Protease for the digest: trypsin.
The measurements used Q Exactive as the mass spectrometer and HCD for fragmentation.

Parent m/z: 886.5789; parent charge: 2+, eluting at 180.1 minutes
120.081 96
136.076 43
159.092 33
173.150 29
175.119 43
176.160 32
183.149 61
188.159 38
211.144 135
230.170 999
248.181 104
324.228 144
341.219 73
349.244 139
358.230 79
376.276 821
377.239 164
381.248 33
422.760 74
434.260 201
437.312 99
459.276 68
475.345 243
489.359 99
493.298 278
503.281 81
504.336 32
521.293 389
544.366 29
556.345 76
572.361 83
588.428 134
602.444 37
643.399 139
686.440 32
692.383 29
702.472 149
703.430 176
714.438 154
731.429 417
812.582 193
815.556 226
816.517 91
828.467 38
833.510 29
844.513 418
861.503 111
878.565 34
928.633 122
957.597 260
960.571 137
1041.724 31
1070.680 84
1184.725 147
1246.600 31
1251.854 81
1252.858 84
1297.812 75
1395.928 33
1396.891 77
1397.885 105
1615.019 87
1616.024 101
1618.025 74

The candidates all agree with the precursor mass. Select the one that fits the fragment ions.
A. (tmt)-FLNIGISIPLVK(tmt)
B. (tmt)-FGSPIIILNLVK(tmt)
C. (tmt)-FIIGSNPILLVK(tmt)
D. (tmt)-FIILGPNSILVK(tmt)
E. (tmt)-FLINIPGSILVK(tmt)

Best fit: B

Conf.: confident, 99%
Peak assignments: imm(F) (120.081) | int(PI-CO) (183.149) | int(PI) (211.144) | tag ion (230.170) | int(PII) (324.228) | int(ILN) (341.219) | a1 (349.244) | y1 (376.276) | b1 (377.239) | b2 (434.260) | int(PIII) (437.312) | y2 (475.345) | a3 (493.298) | b3-H2O (503.281) | b3 (521.293) | y3 (588.428) | y4 (702.472) | a5 (703.430) | b5 (731.429) | y5 (815.556) | a6 (816.517) | b6 (844.513) | y6 (928.633) | b7 (957.597) | y7 (1041.724) | b8 (1070.680) | b9 (1184.725) | y9 (1251.854) | y9 iso1 (1252.858) | b10 (1297.812)